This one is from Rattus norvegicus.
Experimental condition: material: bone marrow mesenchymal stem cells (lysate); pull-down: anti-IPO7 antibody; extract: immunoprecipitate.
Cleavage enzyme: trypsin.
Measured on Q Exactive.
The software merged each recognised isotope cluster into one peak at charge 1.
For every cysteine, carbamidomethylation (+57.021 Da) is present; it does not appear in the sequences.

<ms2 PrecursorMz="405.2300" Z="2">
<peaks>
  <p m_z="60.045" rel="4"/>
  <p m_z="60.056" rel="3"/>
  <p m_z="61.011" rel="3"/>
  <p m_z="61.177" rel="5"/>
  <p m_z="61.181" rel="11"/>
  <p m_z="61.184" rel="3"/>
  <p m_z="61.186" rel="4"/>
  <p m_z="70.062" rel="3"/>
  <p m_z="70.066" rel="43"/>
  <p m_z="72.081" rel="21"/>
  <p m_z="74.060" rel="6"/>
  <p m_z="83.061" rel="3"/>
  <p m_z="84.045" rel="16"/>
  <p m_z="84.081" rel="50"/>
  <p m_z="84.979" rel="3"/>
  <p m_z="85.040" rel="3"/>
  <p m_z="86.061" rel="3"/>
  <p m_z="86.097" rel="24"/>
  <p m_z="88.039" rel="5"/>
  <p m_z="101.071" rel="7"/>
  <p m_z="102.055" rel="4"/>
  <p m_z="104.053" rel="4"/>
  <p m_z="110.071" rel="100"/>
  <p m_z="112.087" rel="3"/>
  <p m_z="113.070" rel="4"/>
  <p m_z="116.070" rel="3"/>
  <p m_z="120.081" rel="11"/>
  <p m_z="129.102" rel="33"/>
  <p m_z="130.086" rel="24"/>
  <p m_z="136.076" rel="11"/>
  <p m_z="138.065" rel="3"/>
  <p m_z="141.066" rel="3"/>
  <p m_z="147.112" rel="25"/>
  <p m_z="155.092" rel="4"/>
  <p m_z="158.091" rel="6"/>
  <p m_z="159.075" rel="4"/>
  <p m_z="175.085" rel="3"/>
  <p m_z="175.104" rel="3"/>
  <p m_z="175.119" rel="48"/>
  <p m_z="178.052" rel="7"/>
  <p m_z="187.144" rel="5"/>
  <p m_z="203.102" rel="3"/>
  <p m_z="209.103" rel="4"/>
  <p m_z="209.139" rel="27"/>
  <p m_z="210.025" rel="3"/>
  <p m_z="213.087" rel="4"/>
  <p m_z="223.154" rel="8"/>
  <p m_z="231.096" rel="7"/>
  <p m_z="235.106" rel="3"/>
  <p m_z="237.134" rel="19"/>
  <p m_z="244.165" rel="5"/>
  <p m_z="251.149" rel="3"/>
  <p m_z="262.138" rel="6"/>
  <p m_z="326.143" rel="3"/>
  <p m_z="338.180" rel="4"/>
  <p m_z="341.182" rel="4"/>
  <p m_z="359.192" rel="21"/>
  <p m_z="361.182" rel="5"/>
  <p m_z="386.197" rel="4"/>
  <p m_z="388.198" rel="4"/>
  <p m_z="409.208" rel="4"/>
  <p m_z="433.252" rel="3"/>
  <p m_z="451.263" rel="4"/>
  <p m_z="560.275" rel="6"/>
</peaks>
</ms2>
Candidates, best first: {"HVTLPDK": "98%"}
Precursor mass error: +1.4 ppm | Share of listed intensity explained: 62% | Protein match: Dystonin (Dst, A0A8I5ZQD4) | Location: 2107-2113 | Measured neutral mass: 808.445 Da
Marked peaks: y(1) +K (147.112), y(2) +D (262.138), y(3) +P (359.192), b(2) +HV (237.134), b(3) +T (338.180), b(4) +L (451.263), y(1)-H2O (129.102), y(1)-NH3 (130.086), y(3)-H2O (341.182), b(4)-H2O (433.252), a(2) (209.139), PD internal (213.087), imm(P) (70.066), imm(V) (72.081), imm(T) (74.060), imm(K-NH3) (84.081), imm(L/I) (86.097), imm(D) (88.039), imm(H) (110.071)